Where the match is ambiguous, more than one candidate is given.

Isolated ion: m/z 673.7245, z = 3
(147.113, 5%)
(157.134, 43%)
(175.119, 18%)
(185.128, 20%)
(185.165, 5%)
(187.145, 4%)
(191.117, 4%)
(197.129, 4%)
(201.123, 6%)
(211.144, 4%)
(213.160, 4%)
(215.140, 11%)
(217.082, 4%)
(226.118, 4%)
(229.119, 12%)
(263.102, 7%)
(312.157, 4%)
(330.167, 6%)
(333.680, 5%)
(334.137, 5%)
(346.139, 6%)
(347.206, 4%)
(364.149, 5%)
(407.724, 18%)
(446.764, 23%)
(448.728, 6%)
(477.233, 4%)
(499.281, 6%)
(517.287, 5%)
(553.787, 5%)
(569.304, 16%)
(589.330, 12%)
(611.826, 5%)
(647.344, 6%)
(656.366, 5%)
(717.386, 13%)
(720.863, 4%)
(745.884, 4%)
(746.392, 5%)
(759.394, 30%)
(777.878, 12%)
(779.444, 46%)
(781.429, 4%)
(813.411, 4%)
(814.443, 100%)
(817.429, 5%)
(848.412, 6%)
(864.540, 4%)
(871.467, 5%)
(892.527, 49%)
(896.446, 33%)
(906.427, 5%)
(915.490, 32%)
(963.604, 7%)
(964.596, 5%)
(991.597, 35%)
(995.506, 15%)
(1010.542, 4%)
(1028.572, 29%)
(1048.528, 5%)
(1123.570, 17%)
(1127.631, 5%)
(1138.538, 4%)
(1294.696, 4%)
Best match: ERPSVPLLVLTPQLETAR (50%); or ERPSVPILVLTPQLETAR (50%)
Leucine and isoleucine cannot be told apart here.
Assignments for the first candidate:
175.119 y1
185.165 LV-CO internal
187.145 LT-CO internal
197.129 VP internal
211.144 PL internal
213.160 LV internal
215.140 LT internal
226.118 PQ internal
333.680 b6(2+)
347.206 y3
407.724 y7(2+)
446.764 b8(2+)
569.304 b5
589.330 y5
717.386 y6
779.444 b7
814.443 y7
892.527 b8
915.490 y8
963.604 a9
991.597 b9
1028.572 y9
1127.631 y10

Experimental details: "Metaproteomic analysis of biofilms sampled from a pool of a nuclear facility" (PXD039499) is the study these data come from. Bead-beating extraction, short SDS-PAGE band, reduction and alkylation, trypsin digestion; nanoLC on C18, 60 min gradient, Q Exactive HF data-dependent top20. Conditions of this sample: organism: biofilm bacterial community (Sphingomonas, Caulobacter, Acidovorax); material: biofilm scraped from pool wall; setting: storage pool for radioactive materials in a nuclear facility. The proteins had been digested by trypsin. Instrument for these spectra: Q Exactive HF.